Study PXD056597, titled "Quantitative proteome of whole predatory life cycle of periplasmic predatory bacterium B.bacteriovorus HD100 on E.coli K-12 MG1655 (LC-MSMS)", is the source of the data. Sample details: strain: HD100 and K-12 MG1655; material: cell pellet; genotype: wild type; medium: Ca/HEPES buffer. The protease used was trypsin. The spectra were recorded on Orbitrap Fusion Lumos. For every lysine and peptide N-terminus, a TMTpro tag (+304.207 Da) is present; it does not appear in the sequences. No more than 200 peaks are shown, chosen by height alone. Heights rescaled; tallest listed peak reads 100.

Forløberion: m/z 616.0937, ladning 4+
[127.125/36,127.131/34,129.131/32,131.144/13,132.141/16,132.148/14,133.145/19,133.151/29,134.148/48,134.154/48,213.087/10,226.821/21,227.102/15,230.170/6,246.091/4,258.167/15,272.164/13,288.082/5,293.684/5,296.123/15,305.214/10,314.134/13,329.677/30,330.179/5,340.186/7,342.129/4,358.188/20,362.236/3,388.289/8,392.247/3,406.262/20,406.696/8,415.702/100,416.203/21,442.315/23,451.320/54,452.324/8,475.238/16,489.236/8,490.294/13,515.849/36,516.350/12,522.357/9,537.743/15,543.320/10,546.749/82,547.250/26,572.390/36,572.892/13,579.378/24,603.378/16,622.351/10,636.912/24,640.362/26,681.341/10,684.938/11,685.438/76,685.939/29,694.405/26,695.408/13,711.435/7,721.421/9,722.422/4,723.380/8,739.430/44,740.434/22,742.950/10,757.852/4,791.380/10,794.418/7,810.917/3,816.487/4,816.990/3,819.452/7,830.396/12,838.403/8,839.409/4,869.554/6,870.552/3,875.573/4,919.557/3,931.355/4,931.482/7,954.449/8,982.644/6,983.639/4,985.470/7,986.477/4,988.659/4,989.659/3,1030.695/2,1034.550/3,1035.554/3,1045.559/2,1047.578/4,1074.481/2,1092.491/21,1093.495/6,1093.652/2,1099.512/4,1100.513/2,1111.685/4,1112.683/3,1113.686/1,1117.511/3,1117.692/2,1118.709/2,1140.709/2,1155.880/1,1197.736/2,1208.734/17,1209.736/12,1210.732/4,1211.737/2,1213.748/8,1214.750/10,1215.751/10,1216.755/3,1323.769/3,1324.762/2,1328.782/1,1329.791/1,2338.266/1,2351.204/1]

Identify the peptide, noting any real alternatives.
1. THDGDFDPELFKK	0.99

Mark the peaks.
reporter	127.125
reporter	127.131
reporter	129.131
reporter	131.144
reporter	132.141
reporter	132.148
reporter	133.145
reporter	133.151
reporter	134.148
reporter	134.154
internal-DP	213.087
internal-PE	227.102
b2^2+	272.164
internal-DGD	288.082
cleaved tag	305.214
b3^2+	329.677
b3^2+ M+1	330.179
internal-PEL	340.186
internal-DPE	342.129
b4^2+	358.188
b1	406.262
b5-H2O^2+	406.696
b5^2+	415.702
b5^2+ M+1	416.203
y2^2+	442.315
y1	451.320
y1 M+1	452.324
b6^2+	489.236
y3^2+	515.849
y3^2+ M+1	516.350
b7-H2O^2+	537.743
b2	543.320
b7^2+	546.749
b7^2+ M+1	547.250
y4^2+	572.390
y4^2+ M+1	572.892
y5^2+	636.912
y6^2+	685.438
y6^2+ M+1	685.939
y7^2+	742.950
y8^2+	816.487
y8^2+ M+1	816.990
b5	830.396
internal-PELFK	919.557
y3	1030.695
b7-H2O	1074.481
b7	1092.491
b7 M+1	1093.495
Probable second peptide in the scan: SFTVPDTVDGAK/3 at m/z 615.68, with y2 522.357, y3 579.378, b3 640.362, y4 694.405, b4 739.430